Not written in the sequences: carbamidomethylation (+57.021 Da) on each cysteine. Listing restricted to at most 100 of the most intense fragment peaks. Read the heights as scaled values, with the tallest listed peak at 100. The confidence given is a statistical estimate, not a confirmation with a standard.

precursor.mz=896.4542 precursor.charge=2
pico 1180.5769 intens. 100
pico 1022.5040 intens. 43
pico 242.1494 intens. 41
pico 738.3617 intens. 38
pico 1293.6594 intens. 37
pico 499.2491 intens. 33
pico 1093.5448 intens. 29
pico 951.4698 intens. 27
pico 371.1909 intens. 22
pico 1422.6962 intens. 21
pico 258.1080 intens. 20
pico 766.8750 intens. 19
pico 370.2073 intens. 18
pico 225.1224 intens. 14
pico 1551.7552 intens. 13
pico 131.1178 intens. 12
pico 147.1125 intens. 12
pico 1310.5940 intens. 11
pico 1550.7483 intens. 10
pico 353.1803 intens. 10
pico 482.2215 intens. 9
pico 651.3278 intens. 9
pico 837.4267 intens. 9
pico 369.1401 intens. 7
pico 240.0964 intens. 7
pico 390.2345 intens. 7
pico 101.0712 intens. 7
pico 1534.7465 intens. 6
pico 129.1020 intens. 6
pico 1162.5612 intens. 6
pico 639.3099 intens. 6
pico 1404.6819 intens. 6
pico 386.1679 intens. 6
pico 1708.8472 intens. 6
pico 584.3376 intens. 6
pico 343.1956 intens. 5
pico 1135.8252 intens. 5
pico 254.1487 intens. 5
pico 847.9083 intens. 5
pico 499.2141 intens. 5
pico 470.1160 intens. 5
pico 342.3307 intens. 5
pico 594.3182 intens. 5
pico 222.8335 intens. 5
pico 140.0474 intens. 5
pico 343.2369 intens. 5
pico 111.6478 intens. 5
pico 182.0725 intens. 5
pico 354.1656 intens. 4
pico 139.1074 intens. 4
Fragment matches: 101.0712 immonium Q | 129.1020 y1-H2O | 147.1125 y1 | 225.1224 b2-NH3 | 240.0964 int(QE-H2O) | 242.1494 b2 | 258.1080 int(QE) | 343.1956 int(ISAA) | 353.1803 b3-NH3 | 370.2073 b3 | 371.1909 int(QEI) | 386.1679 int(QQE) | 390.2345 y4 | 482.2215 b4-NH3 | 499.2491 b4 | 594.3182 b5-H2O | 651.3278 y7 | 738.3617 y8 | 766.8750 y16-H2O++ | 837.4267 y9 | 951.4698 y10 | 1022.5040 y11 | 1093.5448 y12 | 1162.5612 y13-H2O | 1180.5769 y13 | 1293.6594 y14 | 1404.6819 y15-H2O | 1422.6962 y15 | 1550.7483 y16 | 1551.7552 y16 M+1
Candidate peptides:
- LQQEISAANVSSSSSGVK | almost certain
Theoretical neutral mass: 1790.9010 Da
Matched intensity: 83%
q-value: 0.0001
Precursor neutral mass: 1790.894 Da

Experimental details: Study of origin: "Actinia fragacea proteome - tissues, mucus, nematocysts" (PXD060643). The specimen is from Actinia fragacea. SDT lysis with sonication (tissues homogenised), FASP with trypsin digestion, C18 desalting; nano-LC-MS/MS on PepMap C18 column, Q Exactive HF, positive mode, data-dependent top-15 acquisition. Proteins were cut into peptides with trypsin. Acquisition instrument: Q Exactive HF.